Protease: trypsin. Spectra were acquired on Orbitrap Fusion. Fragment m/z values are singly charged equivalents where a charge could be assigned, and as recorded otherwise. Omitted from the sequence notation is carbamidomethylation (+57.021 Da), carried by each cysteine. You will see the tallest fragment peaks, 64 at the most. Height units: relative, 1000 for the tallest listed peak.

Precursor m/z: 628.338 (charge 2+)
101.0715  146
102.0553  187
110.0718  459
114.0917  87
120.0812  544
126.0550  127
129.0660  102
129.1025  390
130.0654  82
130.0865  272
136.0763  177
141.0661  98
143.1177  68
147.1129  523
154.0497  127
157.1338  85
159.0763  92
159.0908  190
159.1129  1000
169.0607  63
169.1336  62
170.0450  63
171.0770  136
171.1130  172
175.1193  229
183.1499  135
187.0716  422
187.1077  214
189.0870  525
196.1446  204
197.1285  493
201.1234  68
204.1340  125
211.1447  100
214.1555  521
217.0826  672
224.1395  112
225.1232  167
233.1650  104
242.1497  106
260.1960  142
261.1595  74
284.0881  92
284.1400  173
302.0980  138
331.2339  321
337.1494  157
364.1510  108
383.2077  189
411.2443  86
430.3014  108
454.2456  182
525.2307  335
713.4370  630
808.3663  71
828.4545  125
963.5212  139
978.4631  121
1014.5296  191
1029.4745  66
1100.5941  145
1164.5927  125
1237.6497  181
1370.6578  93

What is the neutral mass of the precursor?
1254.661 Da; that is (m/z − 1.00728) times 2.

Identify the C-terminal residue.
It is lysine (K).

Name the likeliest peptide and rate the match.
QLGEDPWVAIK (99%)

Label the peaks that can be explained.
101.0715 a_1, 102.0553 E immonium, 129.1025 y_1-H2O, 130.0865 y_1-NH3, 147.1129 y_1, 159.0908 W immonium, 214.1555 a_2, 224.1395 b_2-H2O, 225.1232 b_2-NH3, 242.1497 b_2, 260.1960 y_2, 284.0881 int GED-H2O, 302.0980 int GED, 331.2339 y_3, 383.2077 int PWV, 430.3014 y_4, 454.2456 int PWVA, 525.2307 b_5-H2O, 713.4370 y_6, 808.3663 b_7-H2O, 828.4545 y_7, 978.4631 b_9-H2O, 1014.5296 y_9

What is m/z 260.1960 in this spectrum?
Peak m/z 260.1960 -> y_2: the last 2 residues (IK), charge 1+.

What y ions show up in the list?
y1, y2, y3, y4, y6, y7 and y9.